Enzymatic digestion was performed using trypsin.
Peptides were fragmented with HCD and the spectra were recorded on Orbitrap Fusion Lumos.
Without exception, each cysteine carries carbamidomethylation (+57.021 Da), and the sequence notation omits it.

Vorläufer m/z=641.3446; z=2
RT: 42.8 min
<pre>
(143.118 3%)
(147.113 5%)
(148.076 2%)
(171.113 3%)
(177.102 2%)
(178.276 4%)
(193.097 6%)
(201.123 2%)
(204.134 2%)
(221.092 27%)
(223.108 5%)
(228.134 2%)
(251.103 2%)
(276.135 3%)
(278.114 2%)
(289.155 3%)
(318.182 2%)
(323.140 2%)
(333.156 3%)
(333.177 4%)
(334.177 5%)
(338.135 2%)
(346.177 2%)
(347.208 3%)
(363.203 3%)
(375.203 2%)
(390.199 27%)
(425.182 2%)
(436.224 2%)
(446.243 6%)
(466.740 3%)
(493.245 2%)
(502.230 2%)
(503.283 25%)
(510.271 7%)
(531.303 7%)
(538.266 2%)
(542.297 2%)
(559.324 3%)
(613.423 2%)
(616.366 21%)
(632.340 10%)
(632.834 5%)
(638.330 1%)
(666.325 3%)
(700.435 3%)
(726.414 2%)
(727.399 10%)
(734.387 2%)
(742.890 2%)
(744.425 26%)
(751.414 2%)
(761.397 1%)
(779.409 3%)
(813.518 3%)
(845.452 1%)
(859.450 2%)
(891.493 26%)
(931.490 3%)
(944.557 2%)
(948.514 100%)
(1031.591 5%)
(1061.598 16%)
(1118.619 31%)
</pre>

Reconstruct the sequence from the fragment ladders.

The neutral mass calculated from the precursor m/z 641.3446 and charge 2+ is 1280.675 Da.

We read the y series from the C-terminus, starting from water plus a proton (19.018):
y1 147.113: +128.095 = K
y ion 333.177: +186.064 = a gap that fits W, or A + D, or E + G (order open)
y ion 390.199: +57.022 = G
y ion 503.283: +113.084 = L/I
y ion 616.366: +113.083 = L/I
y ion 744.425: +128.059 = Q
y ion 891.493: +147.068 = F
y ion 948.514: +57.021 = G
y ion 1061.598: +113.084 = L/I
y ion 1118.619: +57.021 = G
Whole peptide (MH+) minus the last y ion: 163.06 = Y

b series, N-terminal end first, starting from the mass of a proton (1.007):
b2 221.092: +220.085 = a gap that fits G + Y (order open)
b3 334.177: +113.085 = L/I
b5 538.266: +204.089 = a gap that fits F + G (order open)
b6 666.325: +128.059 = Q
b7 779.409: +113.084 = L/I

That gives YGLGFQLLG<gap 186.064>K; these steps do not settle the rest. Each L may be isoleucine.

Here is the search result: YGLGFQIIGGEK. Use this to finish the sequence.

Gap 186.064 -> GE (186.064)
Calculated mass 1280.676 Da; observed 1280.675 Da.

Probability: 0.99
Ions assigned: 948.514 -> y9, 1118.619 -> y11, 390.199 -> y4, 221.092 -> b2, 891.493 -> y8, 744.425 -> y7, 503.283 -> y5, 616.366 -> y6, 1061.598 -> y10, 632.340 -> parent-18^2, 727.399 -> y7-17, 510.271 -> a5, 531.303 -> y10^2, 446.243 -> internal LGFQ, 193.097 -> a2, 147.113 -> y1, 632.834 -> parent-17^2, 334.177 -> b3, 333.177 -> y3, 779.409 -> b7, 333.156 -> internal GFQ, 171.113 -> internal GL, 143.118 -> internal GL-28, 666.325 -> b6, 276.135 -> internal FQ, 726.414 -> y7-18, 228.134 -> internal GLG, 538.266 -> b5, 375.203 -> internal GLGF, 318.182 -> internal LGF, 751.414 -> a7, 638.330 -> a6, 761.397 -> b7-18